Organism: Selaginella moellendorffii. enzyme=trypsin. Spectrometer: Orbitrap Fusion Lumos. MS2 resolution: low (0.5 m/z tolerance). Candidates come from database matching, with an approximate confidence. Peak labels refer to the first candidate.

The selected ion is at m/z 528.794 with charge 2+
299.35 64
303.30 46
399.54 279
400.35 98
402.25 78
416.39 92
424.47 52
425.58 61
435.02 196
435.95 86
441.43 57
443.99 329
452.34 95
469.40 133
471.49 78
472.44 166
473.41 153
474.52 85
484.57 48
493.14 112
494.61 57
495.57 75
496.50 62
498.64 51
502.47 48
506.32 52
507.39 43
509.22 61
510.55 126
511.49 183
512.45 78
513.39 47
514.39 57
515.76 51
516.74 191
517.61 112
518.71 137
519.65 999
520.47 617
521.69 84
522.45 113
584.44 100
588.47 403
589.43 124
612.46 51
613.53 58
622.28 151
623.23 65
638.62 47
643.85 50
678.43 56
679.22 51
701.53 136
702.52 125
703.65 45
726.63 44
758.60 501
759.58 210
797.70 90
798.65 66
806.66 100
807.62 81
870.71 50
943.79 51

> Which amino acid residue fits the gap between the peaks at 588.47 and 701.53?
The residue matching the gap of 113.06 is leucine or isoleucine (L/I), residue mass 113.08.

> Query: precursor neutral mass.
The expression (m/z − 1.00728) × 2 evaluates to 1055.573 Da.

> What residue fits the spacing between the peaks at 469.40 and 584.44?
Taking the difference yields 115.04, in agreement with aspartate (D), residue mass 115.03.

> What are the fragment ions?
y3 at 402.25; y4 at 473.41; y5 at 588.47; y6 at 701.53; y7 at 758.60; y8++ at 443.99; y9++ at 472.44; b3 at 299.35; b5 at 469.40; b6 at 584.44; b5-NH3 at 452.34; a5 at 441.43; prec-H2O++ at 519.65; y5 M+1 at 589.43; y7 M+1 at 759.58

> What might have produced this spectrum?
1. LGQGLDANLR [very strong, 99%]

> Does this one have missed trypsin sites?
None present.

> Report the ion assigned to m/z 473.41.
That peak, m/z 473.41, is y4: the last 4 residues (ANLR), charge 1+.

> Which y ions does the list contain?
y3, y4, y5, y6, y7, y8 and y9.

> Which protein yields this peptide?
BAHD family acyltransferase, clade V (BAHDe1-1, D8SDL1), residues 138 to 147 (other genes whose proteins hold it: 1).